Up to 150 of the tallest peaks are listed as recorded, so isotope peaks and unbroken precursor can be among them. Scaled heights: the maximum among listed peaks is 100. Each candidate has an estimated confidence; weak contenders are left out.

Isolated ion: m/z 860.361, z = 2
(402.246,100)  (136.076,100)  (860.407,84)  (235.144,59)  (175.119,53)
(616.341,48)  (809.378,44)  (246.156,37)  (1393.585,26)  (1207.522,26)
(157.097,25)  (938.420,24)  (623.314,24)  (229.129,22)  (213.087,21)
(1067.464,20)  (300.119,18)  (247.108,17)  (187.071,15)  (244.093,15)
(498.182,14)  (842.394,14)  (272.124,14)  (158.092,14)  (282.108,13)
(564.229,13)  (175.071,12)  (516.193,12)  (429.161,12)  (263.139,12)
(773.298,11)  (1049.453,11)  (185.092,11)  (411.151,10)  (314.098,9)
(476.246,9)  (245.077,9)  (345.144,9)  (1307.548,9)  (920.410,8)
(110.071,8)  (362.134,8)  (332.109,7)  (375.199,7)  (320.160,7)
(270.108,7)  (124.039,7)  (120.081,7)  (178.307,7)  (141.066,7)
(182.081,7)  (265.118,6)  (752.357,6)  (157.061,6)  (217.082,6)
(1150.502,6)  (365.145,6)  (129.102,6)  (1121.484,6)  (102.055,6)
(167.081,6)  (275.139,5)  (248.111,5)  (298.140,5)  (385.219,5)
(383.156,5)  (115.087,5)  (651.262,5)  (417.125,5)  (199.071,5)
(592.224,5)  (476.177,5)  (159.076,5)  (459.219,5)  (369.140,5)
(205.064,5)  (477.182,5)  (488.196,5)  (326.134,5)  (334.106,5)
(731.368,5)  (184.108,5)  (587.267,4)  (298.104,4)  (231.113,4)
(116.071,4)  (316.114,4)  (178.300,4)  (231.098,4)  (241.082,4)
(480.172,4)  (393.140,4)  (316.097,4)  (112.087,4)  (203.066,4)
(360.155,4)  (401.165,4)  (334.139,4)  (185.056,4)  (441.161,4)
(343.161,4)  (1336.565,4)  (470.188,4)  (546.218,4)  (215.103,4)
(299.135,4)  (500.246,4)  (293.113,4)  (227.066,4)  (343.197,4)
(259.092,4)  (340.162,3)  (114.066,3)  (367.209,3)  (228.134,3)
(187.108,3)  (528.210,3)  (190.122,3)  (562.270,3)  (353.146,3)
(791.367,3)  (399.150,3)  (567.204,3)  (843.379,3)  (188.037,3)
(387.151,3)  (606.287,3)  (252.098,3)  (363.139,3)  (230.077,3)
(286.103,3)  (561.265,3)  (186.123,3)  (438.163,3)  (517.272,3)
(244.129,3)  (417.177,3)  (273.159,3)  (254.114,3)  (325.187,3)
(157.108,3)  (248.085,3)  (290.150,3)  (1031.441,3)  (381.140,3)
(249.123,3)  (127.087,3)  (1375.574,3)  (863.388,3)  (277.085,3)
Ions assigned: y1 +R at 175.119, y2 +A at 246.156, y3 +E at 375.199, y4 +T at 476.246, y5 +F at 623.314, y6 +E at 752.357, y7 +G at 809.378, y8 +E at 938.420, y9 +E at 1067.464, b2 +YV at 263.139, b3 +G at 320.160, y1-H2O at 157.108, y1-NH3 at 158.092, y2-NH3 at 229.129, y4-NH3 at 459.219, y5-NH3 at 606.287, y7-H2O at 791.367, y8-H2O at 920.410, y9-H2O at 1049.453, y10-CH4SO at 1150.502, y11-CH4SO at 1207.522, y12-CH4SO at 1336.565, y13-CH4SO at 1393.585, a2 at 235.144, int(GEG) at 244.093, int(EEG-H2O) at 298.104, int(EGM(ox)-H2O) at 316.097, int(EEG) at 316.114, int(EGM(ox)) at 334.106, int(GEF) at 334.139, int(VGEG) at 343.161, Imm-E at 102.055, Imm-R-NH3 at 112.087, Imm-F at 120.081, Imm-Y at 136.076
Candidate: YVGEGM(ox)EEGEFTEAR - firm
Modifications: oxidation on M6; Theoretical neutral mass: 1718.7094 Da; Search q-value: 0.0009; Peptide ends: one end was not made by the enzyme

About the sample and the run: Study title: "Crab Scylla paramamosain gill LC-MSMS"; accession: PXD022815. In terms of species, the sample is from Scylla paramamosain. Peptides were generated by digestion with trypsin. Peptides were fragmented with HCD and the spectra were recorded on Orbitrap Fusion Lumos.